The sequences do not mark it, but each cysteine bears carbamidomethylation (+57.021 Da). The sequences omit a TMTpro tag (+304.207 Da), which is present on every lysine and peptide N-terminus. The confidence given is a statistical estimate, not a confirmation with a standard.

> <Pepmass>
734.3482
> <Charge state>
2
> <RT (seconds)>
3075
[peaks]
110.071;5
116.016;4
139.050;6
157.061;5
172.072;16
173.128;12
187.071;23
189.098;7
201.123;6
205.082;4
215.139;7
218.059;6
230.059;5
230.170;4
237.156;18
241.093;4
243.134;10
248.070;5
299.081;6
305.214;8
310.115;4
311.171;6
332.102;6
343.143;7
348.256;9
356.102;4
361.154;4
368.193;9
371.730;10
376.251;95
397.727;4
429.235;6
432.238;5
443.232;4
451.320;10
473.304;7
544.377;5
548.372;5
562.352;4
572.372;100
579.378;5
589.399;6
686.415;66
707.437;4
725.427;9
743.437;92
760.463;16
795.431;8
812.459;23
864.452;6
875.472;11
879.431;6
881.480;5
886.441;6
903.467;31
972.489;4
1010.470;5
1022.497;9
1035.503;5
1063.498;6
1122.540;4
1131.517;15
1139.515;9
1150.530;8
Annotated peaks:
205.08: y2+ +EG
376.25: b1+ +A
473.30: b2+ +P
572.37: b3+ +V
686.42: b4+ +N
743.44: b5+ +G
903.47: b6+ +C
1063.50: b7+ +C
1150.53: b8+ +S
187.07: y2-H2O+
725.43: b5-H2O+
886.44: b6-NH3+
348.26: a1+
544.38: a3+
875.47: a6+
1035.50: a7+
1122.54: a8+
172.07: int(NG)
173.13: int(SL-CO)
201.12: int(SL)
215.14: int(LE-CO)
218.06: int(GC)
230.06: int(CS-H2O)
243.13: int(LE)
248.07: int(CS)
311.17: int(PVN)
332.10: int(NGC)
343.14: int(CSL-H2O)
361.15: int(CSL)
368.19: int(PVNG)
305.21: tag ion
Putative peptide: APVNGCCSLEG (0.99)
Modifications: only the fixed ones; Theoretical neutral mass: 1466.6818 Da; Precursor mass error: +0.0 ppm; Bonds covered: 9 of 10; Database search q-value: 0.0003; Source protein: cGMP-dependent 3',5'-cyclic phosphodiesterase (Pde2a, Q01062); Location: 918-928; Residues the ladder does not order: E10-G11

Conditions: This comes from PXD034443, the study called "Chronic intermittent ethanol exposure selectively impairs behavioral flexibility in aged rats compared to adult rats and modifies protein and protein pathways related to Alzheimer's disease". The material is from Rattus norvegicus. Conditions of this sample: material: hippocampus; time: young adult (8 weeks old at start); tmt mix: ethanol gavage and water gavage rats; fraction: 16. The digestion used trypsin. The spectra were recorded on Q Exactive HF.